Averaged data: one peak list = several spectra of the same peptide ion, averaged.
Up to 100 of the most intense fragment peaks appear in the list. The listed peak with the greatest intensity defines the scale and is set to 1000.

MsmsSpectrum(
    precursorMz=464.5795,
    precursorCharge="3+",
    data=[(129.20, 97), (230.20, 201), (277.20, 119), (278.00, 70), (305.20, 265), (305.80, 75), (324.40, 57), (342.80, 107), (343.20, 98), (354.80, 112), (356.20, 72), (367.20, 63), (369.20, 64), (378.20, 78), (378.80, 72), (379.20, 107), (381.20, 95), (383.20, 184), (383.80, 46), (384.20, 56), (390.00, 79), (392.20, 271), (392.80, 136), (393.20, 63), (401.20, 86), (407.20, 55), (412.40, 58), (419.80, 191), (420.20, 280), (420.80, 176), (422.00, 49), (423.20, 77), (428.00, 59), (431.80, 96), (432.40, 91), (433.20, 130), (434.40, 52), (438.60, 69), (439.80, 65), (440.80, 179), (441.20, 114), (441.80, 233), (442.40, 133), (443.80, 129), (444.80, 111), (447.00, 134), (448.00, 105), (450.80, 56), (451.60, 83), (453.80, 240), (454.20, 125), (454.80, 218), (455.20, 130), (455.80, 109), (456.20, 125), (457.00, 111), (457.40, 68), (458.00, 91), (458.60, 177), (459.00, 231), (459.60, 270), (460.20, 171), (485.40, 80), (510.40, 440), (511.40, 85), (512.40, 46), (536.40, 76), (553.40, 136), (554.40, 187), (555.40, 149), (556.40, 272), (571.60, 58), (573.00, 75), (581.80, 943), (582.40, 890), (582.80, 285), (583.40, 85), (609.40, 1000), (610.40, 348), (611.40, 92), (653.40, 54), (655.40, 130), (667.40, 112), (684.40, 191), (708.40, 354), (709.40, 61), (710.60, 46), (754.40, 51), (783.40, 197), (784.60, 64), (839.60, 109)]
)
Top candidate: TKPPEMVVEAYK, almost certain, 99%
Mods: none
Formula: C63H102N14O19S
Theoretical neutral mass: 1390.7166 Da
Ion assignments:
m/z 381.20: y3
m/z 510.40: y4
m/z 609.40: y5
m/z 708.40: y6
m/z 354.80: y6++
m/z 420.20: y7++
m/z 581.80: y10++
m/z 230.20: b2
m/z 553.40: b5
m/z 277.20: b5++
m/z 684.40: b6
m/z 342.80: b6++
m/z 783.40: b7
m/z 392.20: b7++
m/z 441.80: b8++
m/z 129.20: y1-H2O
m/z 536.40: b5-NH3
m/z 511.40: y4 isotope
m/z 610.40: y5 isotope
m/z 709.40: y6 isotope
m/z 784.60: b7 isotope

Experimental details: The sample was sourced from Danio rerio. Fragmentation type: CID. Fragment m/z values are accurate only to about 0.5.